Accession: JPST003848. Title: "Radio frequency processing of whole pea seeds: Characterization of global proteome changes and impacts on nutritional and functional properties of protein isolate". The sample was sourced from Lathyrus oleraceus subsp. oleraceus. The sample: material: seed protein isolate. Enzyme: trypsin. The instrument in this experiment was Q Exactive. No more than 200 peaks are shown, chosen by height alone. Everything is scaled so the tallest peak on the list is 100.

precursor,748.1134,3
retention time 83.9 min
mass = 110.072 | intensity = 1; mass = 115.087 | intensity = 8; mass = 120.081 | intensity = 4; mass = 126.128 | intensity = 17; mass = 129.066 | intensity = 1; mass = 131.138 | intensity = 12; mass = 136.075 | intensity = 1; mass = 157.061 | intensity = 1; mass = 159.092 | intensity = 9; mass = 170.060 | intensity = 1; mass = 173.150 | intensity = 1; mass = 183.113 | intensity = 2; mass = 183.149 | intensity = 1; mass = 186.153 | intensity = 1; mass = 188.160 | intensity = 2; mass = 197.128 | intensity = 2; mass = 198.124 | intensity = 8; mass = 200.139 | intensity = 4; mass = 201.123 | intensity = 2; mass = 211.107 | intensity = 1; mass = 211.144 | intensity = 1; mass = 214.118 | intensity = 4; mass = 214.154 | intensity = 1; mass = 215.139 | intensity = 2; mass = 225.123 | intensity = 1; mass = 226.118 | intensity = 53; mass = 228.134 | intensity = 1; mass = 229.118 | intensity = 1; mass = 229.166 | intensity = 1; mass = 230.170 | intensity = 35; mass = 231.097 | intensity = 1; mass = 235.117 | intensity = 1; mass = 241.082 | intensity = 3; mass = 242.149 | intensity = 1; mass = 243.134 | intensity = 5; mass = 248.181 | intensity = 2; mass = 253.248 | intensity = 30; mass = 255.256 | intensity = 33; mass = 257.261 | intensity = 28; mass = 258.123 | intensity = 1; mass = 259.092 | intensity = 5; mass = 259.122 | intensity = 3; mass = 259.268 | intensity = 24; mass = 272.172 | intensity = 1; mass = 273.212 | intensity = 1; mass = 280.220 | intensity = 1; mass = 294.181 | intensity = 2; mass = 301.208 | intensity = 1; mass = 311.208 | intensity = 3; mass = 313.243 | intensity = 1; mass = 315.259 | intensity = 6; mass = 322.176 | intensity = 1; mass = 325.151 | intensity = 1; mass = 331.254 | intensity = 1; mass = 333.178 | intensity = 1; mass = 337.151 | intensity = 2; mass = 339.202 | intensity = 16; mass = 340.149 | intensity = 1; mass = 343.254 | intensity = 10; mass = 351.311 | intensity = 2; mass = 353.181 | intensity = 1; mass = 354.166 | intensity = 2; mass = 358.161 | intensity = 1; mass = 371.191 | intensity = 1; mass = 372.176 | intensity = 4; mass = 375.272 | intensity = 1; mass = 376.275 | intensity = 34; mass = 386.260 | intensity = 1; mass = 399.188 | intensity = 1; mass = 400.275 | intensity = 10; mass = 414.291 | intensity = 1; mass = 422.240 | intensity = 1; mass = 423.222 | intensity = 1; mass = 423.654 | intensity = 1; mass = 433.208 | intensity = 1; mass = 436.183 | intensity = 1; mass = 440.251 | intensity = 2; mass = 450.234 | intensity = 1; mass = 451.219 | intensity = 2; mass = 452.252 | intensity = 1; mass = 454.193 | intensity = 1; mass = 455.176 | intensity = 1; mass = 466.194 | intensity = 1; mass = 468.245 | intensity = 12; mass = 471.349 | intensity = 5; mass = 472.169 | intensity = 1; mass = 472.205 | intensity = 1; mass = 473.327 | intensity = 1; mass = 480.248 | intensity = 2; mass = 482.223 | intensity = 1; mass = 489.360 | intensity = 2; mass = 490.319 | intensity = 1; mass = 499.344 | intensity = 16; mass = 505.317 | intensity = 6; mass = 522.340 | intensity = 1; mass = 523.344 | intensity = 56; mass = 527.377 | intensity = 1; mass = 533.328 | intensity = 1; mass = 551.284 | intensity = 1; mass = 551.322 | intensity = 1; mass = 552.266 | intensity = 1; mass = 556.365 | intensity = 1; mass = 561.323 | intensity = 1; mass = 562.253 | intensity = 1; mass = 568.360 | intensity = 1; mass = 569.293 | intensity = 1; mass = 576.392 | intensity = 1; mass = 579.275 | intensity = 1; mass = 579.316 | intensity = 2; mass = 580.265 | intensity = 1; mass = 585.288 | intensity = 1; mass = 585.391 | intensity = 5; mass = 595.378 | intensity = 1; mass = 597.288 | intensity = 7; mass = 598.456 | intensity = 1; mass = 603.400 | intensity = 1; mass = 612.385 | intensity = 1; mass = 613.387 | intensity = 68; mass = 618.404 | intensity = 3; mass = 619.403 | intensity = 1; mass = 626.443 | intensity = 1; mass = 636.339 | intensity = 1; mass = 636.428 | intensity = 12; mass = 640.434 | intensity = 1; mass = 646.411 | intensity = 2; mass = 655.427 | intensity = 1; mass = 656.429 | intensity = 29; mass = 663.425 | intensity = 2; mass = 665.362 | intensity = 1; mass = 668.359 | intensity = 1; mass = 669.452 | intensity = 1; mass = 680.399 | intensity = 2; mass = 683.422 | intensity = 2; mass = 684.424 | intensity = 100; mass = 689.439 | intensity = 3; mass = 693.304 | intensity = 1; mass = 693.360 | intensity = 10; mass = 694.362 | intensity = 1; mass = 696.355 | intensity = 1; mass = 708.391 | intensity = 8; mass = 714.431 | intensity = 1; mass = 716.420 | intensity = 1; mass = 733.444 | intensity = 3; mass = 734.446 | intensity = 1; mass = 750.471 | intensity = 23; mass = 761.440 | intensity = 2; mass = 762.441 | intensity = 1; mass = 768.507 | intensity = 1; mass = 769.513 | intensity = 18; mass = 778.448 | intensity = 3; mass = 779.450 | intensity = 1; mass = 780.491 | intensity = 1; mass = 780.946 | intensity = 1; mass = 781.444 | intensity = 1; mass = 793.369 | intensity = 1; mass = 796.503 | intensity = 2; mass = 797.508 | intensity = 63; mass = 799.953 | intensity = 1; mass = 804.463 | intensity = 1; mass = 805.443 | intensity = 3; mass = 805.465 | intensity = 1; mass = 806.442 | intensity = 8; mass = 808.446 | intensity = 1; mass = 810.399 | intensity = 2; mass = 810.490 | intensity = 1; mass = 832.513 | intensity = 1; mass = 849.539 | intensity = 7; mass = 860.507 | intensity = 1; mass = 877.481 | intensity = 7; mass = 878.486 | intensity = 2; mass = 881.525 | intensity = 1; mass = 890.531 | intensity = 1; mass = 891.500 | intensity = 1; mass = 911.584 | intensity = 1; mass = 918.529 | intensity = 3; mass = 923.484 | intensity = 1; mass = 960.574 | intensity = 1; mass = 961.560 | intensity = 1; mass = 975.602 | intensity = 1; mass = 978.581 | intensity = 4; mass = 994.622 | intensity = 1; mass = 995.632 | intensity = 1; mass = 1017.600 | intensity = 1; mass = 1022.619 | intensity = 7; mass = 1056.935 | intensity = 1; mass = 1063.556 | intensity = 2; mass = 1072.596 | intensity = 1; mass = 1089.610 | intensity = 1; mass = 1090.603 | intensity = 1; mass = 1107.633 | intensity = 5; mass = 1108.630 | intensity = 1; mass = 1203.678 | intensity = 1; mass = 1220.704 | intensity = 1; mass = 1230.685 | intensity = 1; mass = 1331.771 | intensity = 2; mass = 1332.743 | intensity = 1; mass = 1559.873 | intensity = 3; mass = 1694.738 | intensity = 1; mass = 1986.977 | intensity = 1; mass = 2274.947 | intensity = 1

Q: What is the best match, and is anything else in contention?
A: (tmt)-IGVNAIPQIEEVNIFK(tmt) (very strong, 99%)

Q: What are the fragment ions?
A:
y1: 376.275
y2: 523.344
y3: 636.428
y4: 750.471
y5: 849.539
y6: 978.581
y7: 1107.633
y8: 1220.704
b1: 343.254
b2: 400.275
b3: 499.344
b4: 613.387
b5: 684.424
b6: 797.508
b8: 1022.619
y4-17: 733.444
y5-17: 832.513
y6-18: 960.574
y6-17: 961.560
y7-18: 1089.610
y7-17: 1090.603
y8-17: 1203.678
b4-18: 595.378
a1: 315.259
a3: 471.349
a4: 585.391
a5: 656.429
a6: 769.513
a8: 994.622
int. IP-28: 183.149
int. PQ-28: 198.124
int. NI-28: 200.139
int. EV-28: 201.123
int. EV-18: 211.107
int. IP: 211.144
int. VN: 214.118
int. QI-28: 214.154
int. IE-28: 215.139
int. IE-18: 225.123
int. PQ: 226.118
int. NI: 228.134
int. EV: 229.118
int. EE-28: 231.097
int. EE-18: 241.082
int. QI: 242.149
int. IE: 243.134
int. EE: 259.092
int. IPQ: 339.202
int. EEV-18: 340.149
int. QIE-18: 353.181
int. IEE-18: 354.166
int. EEV: 358.161
int. QIE: 371.191
int. IEE: 372.176
int. PQIE: 468.245
int. EEVN: 472.205
int. PQIEE: 597.288
int. PQIEEV: 696.355
imm. F: 120.081
tag ion: 230.170
reporter: 126.128
reporter: 131.138
y4-17 iso1: 734.446
a8 iso1: 995.632
y7 iso1: 1108.630

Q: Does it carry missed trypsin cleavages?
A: None were missed.